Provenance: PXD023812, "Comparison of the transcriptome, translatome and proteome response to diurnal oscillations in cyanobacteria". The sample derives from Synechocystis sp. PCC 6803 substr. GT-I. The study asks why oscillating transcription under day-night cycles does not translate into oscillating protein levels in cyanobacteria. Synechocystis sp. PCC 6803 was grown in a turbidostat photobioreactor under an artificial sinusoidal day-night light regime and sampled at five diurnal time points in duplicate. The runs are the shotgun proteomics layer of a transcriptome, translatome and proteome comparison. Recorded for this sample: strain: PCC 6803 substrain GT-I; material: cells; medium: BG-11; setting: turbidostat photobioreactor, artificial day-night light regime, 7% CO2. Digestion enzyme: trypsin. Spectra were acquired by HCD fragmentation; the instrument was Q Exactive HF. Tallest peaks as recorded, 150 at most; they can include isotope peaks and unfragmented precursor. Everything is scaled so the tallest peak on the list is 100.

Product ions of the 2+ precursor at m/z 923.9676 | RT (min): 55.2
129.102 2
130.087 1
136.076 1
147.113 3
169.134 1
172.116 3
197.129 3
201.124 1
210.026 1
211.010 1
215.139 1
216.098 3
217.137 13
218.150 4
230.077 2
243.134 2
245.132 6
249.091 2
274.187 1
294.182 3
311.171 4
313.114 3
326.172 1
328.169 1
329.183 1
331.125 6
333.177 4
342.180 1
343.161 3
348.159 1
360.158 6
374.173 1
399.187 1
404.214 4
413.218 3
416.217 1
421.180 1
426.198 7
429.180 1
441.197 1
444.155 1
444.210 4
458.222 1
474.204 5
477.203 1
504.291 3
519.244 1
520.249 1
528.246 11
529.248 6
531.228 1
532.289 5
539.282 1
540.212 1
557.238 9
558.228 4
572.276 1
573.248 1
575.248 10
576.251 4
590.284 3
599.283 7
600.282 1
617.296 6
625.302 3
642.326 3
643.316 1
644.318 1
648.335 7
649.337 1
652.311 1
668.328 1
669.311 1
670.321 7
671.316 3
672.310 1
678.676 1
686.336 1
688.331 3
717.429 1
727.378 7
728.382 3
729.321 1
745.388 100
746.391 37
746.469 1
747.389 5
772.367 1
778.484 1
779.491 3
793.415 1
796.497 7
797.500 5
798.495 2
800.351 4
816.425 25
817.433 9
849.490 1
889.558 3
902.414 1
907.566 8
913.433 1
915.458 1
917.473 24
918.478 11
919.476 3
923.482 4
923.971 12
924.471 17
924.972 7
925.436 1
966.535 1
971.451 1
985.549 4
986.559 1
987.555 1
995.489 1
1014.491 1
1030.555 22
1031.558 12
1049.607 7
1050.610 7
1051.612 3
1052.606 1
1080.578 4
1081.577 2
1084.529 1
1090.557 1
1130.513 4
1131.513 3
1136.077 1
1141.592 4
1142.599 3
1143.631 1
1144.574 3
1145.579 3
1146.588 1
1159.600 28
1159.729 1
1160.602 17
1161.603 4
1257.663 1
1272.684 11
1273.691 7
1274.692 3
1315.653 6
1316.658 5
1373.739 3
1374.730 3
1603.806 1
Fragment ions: 147.11 y1; 218.15 y2; 333.18 y3; 404.21 y4; 648.34 y6; 745.39 y7; 816.43 y8; 917.47 y9; 1030.56 y10; 1159.60 y11; 1272.68 y12; 1373.74 y13; 245.13 b2; 360.16 b3; 474.20 b4; 575.25 b5; 688.33 b6; 129.10 y1-H2O; 130.09 y1-NH3; 201.12 y2-NH3; 727.38 y7-H2O; 1141.59 y11-H2O; 557.24 b5-H2O; 558.23 b5-NH3; 670.32 b6-H2O; 800.35 b7-NH3; 913.43 b8-NH3; 1084.53 b10-H2O; 217.14 a2; 915.46 parent-NH3(2+); 923.97 parent(2+); 197.13 internal TI-H2O; 215.14 internal TI; 216.10 internal NT; 230.08 internal DN; 243.13 internal IE; 311.17 internal NTI-H2O; 313.11 internal DNT-H2O; 329.18 internal NTI; 331.13 internal DNT; 342.18 internal PPF; 343.16 internal LDN; 413.22 internal APPF; 444.21 internal LDNT; 458.22 internal NTIE; 528.25 internal PPFAD; 599.28 internal PPFADA; 529.25 internal PPFAD isotope; 576.25 b5 isotope; 600.28 internal PPFADA isotope; 649.34 y6 isotope; 728.38 y7-H2O isotope; 746.39 y7 isotope; 747.39 y7 2nd isotope; 817.43 y8 isotope; 918.48 y9 isotope; 919.48 y9 2nd isotope; 924.47 parent(2+) isotope; 924.97 parent(2+) 2nd isotope; 1031.56 y10 isotope; 1142.60 y11-H2O isotope; 1160.60 y11 isotope; 1161.60 y11 2nd isotope; 1273.69 y12 isotope; 1274.69 y12 2nd isotope
Peptide: MLDNTIELTAPPFADAK (confident)
Bond coverage: 14 of 16 | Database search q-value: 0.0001 | Taxon: Synechocystis sp. | Precursor neutral mass: 1845.921 Da | Residues the ladder does not order: M1-L2, P12-F13